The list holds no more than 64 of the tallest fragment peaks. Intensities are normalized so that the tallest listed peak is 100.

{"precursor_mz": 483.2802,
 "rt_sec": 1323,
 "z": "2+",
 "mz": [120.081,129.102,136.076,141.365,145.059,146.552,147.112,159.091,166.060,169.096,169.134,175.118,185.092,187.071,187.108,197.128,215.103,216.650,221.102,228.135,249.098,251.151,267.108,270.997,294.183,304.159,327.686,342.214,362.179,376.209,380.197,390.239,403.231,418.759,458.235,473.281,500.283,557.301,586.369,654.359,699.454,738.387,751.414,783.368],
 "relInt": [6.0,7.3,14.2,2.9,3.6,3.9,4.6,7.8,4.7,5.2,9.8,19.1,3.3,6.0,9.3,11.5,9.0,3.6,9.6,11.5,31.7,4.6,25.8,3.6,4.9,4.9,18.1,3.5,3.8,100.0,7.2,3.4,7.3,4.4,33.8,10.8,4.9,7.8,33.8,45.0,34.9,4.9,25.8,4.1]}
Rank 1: EHIINLAR - 99%
Mods: none | Cleavages seen: 6 of 7 | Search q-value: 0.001 | Protein match: tRNA sulfurtransferase (thiI, Q8XE74) | Organism: Escherichia coli
Assignments: y1 = 175.118; b2-H2O = 249.098; b2 = 267.108; b5 2+ = 304.159; y3-NH3 = 342.214; b3-H2O = 362.179; b3 = 380.197; y7 2+ = 418.759; y4 = 473.281; y5 = 586.369; y6 = 699.454

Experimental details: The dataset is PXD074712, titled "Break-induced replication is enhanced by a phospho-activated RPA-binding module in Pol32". Species in the dataset: Escherichia coli and Saccharomyces cerevisiae. Sample conditions: material: recombinant Trx-Pol32 RBM (aa 248-264) fusion protein expressed in E. coli; treatment: in vitro kinase reaction with TAP-tagged Cdc7. Digestion was done with trypsin. These are HCD spectra acquired on Orbitrap Exploris 480.